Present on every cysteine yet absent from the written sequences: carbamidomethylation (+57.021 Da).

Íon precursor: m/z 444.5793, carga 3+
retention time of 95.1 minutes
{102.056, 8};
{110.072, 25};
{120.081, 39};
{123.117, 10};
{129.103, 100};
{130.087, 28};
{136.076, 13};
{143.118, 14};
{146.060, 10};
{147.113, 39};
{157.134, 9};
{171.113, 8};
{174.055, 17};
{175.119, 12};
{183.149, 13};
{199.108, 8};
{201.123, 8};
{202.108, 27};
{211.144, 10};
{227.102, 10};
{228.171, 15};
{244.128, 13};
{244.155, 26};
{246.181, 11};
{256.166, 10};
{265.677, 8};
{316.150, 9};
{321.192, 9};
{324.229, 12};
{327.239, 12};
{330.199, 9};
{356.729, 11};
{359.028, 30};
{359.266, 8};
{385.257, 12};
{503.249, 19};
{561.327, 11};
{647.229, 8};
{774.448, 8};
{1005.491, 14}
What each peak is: 129.10 [y1-H2O+]; 147.11 [y1+]; 130.09 [y1-NH3+]; 503.25 [y8++]; 228.17 [b2+]; 1005.49 [y8+]; 327.24 [b3+]; 246.18 [y2+]; 561.33 [y5+]; 211.14 [b2-NH3+]; 316.15 [int(SDL)]; 102.06 [Imm-E]; 647.23 [int(PEW(diox)SD)]; 359.27 [y3+]
Proposed sequence: VKVPEW(diox)SDLVK (85%)
Modifications: dioxidation on W6 | Monoisotopic mass: 1330.7133 Da | Intensity explained: 44% | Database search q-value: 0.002 | Protein match: Small ribosomal subunit protein eS19 (rps-19, O18650) | Taxon: Caenorhabditis elegans | Order not fixed by the main ion series: V1-K2, P4-W6, S7-D8

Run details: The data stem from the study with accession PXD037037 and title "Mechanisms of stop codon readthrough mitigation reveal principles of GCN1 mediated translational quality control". Species in the dataset: Caenorhabditis elegans and Homo sapiens. Peptides were generated by digestion with trypsin. Data were collected with HCD fragmentation on Q Exactive HF.